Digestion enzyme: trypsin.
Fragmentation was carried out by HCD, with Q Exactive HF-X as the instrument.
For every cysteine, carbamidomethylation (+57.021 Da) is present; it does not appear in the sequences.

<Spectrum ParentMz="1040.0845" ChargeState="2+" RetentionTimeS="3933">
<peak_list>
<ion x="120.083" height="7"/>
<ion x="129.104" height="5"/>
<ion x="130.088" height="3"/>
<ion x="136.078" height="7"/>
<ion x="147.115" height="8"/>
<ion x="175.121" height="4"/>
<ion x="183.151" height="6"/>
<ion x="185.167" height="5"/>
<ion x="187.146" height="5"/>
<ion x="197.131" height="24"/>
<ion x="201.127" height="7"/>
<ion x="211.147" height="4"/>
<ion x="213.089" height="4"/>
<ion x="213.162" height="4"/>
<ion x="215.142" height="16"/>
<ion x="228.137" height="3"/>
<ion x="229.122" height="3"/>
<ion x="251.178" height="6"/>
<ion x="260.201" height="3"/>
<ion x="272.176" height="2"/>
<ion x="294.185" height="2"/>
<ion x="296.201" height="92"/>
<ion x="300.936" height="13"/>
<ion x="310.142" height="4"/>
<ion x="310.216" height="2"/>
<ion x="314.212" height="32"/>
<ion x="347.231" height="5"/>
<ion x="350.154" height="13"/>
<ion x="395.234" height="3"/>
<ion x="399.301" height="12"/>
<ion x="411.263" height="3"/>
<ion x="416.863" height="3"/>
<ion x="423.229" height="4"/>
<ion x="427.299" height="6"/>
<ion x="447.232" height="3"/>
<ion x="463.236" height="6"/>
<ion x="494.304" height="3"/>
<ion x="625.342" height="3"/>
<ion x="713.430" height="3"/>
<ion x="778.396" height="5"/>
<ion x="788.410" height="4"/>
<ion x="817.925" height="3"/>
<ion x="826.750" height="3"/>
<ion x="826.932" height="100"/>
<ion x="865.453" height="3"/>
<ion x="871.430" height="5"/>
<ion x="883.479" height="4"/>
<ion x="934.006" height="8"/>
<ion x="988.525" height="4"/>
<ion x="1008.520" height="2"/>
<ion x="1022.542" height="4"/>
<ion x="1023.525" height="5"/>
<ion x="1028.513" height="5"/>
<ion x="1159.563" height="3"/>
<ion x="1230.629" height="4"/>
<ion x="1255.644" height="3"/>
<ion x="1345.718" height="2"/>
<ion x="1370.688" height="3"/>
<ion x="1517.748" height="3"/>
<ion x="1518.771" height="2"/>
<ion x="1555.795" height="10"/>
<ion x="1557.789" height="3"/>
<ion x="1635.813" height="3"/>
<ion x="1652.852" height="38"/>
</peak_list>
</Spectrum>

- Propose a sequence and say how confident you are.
  1) ITVLPPDINQSLYMFSLK (prob. 90%)

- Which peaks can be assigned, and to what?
  120.083 is immonium F; 129.104 is y1-H2O; 130.088 is y1-NH3; 136.078 is immonium Y; 147.115 is y1; 183.151 is int. LP-CO; 185.167 is int. VL-CO; 187.146 is a2; 197.131 is b2-H2O; 201.127 is int. TV; 211.147 is int. LP; 213.089 is int. PD; 213.162 is int. VL; 215.142 is b2; 228.137 is int. IN; 229.122 is int. DI; 260.201 is y2; 296.201 is b3-H2O; 310.142 is int. PPD; 310.216 is int. VLP; 314.212 is b3; 347.231 is y3; 399.301 is a4; 411.263 is int. TVLP; 423.229 is int. LPPD; 427.299 is b4; 494.304 is y4; 625.342 is y5; 778.396 is y13++; 788.410 is y6; 817.925 is y14-H2O++; 826.932 is y14++; 883.479 is y15++; 988.525 is y8; 1230.629 is y10; 1555.795 is y13; 1635.813 is y14-NH3; 1652.852 is y14

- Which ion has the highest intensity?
  The peak at m/z 826.932 is the ion y14++, which here means the last 14 residues (PPDINQSLYMFSLK), charge 2+.

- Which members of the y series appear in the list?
  y1, y2, y3, y4, y5, y6, y8, y10, y13, y14 and y15.

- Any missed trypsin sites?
  No missed cleavages.

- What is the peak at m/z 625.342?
  The m/z 625.342 peak is y5, meaning the last 5 residues (MFSLK), charge 1+.